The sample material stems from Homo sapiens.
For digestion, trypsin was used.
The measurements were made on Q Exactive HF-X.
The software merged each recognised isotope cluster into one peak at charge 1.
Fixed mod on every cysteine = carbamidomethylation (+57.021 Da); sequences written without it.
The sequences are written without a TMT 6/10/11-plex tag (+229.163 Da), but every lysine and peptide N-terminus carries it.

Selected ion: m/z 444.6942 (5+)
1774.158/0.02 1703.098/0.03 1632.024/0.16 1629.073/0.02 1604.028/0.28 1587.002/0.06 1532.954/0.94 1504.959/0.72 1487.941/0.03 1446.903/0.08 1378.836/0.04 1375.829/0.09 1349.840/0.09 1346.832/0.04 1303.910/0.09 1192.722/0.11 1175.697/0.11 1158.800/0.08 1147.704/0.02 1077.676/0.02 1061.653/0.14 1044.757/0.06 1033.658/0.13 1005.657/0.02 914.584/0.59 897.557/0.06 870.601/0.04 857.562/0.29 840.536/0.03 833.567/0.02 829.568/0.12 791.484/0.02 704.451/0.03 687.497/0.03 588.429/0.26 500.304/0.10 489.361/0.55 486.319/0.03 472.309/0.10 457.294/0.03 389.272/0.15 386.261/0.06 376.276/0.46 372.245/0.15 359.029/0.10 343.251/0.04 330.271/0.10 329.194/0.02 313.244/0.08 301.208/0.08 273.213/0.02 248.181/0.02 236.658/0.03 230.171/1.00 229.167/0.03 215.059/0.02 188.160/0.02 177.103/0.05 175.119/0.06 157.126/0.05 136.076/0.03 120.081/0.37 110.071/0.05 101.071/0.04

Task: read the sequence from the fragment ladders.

The precursor's neutral mass is 2218.435 Da, given m/z 444.6942 and charge 5+.

Reading the y ions from the C-terminus, with water plus a proton (19.018) as the start:
y1 376.276: +357.258 = K(+229.16)
y2 489.361: +113.085 = L/I
y3 588.429: +99.068 = V
y4 687.497: +99.068 = V
y5 1044.757: +357.260 = K(+229.16)
y6 1158.800: +114.043 = N
From the final y ion to the whole peptide (MH+): 1060.64 = an unresolved gap

b ions read from the N-terminal end; the starting point is a proton (1.007):
b1 301.208: +300.201 = A with the terminal +229.16
b2 372.245: +71.037 = A
b3 500.304: +128.059 = Q
b4 857.562: +357.258 = K(+229.16)
b5 914.584: +57.022 = G
b6 1061.653: +147.069 = F
b7 1175.697: +114.044 = N
b8 1532.954: +357.257 = K(+229.16)
b9 1632.024: +99.070 = V
Spacing between the final b ion and MH+ minus water: 569.41 = an unresolved gap

The sequence assigned to this spectrum is AAQKGFNKVVLK, and its computed mass is 2218.434 Da. The masses do not tell L from I, so that choice is not read from the ladders.

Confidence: near certain, 99%
Assigned peaks:
- 230.171: cleaved tag
- 1532.954: b8
- 1504.959: a8
- 914.584: b5
- 489.361: y2
- 376.276: y1
- 120.081: immonium F
- 857.562: b4
- 1604.028: a9
- 588.429: y3
- 1632.024: b9
- 372.245: b2
- 1061.653: b6
- 1033.658: a6
- 829.568: a4
- 1175.697: b7
- 472.309: a3
- 500.304: b3
- 301.208: b1
- 1158.800: y6
- 897.557: b5-NH3
- 1044.757: y5
- 101.071: immonium Q
- 840.536: b4-NH3
- 687.497: y4
- 1147.704: a7
- 273.213: a1